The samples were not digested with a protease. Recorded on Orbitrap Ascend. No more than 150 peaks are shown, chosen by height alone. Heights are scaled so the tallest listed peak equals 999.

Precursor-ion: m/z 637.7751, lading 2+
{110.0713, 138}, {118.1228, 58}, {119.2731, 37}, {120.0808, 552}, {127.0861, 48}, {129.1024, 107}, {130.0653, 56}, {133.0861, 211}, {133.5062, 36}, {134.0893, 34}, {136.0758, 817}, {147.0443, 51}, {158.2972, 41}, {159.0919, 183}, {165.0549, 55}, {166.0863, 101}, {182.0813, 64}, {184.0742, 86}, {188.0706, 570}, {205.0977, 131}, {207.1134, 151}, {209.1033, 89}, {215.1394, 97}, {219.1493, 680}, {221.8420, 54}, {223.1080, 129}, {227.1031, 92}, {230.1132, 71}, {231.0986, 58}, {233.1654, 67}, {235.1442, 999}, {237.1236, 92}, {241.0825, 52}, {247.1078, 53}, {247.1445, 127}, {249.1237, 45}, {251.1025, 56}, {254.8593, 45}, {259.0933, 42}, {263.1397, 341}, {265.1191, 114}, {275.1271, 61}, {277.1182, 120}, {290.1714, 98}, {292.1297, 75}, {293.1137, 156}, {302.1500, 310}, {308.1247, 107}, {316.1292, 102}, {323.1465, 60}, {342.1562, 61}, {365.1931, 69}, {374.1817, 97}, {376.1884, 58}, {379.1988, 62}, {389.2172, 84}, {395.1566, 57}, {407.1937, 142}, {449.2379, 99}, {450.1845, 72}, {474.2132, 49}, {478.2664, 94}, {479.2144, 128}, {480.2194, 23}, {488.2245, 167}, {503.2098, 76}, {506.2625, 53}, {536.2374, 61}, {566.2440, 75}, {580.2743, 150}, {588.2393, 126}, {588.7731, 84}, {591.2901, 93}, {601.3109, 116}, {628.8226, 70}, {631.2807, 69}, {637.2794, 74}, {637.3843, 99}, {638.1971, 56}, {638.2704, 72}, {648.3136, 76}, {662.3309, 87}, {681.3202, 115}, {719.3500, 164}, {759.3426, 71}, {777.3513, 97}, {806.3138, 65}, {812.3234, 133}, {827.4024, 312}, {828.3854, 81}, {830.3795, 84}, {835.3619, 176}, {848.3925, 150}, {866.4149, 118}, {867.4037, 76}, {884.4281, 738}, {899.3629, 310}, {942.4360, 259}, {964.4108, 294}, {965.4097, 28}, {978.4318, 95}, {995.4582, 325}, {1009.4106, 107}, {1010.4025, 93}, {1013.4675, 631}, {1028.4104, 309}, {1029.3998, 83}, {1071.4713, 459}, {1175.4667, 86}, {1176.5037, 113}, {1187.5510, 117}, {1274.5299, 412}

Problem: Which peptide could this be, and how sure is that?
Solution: {"VFESWM[+15.9949]HHW": 0.99}

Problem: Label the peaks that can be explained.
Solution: immonium H = 110.0713; immonium F = 120.0808; immonium W = 159.0919; y1 = 205.0977; a2 = 219.1493; b2 = 247.1445; y2 = 342.1562; b3 = 376.1884; y6²⁺ = 450.1845; y3 = 479.2144; y3+i = 480.2194; y8²⁺ = 588.2393; b5-H2O = 631.2807; y5 = 812.3234; y6-CH4SO = 835.3619; y6 = 899.3629; y7-CH4SO = 964.4108; y7-CH4SO+i = 965.4097; y7 = 1028.4104; y8 = 1175.4667
Another precursor seems to contribute: VYEGPELNHAF, 2+, precursor 638.30. Ions: y1 = 166.0863; y2 = 237.1236; b2 = 263.1397; y3 = 374.1817; y4 = 488.2245; y5 = 601.3109; y7 = 827.4024; y8 = 884.4281; y9 = 1013.4675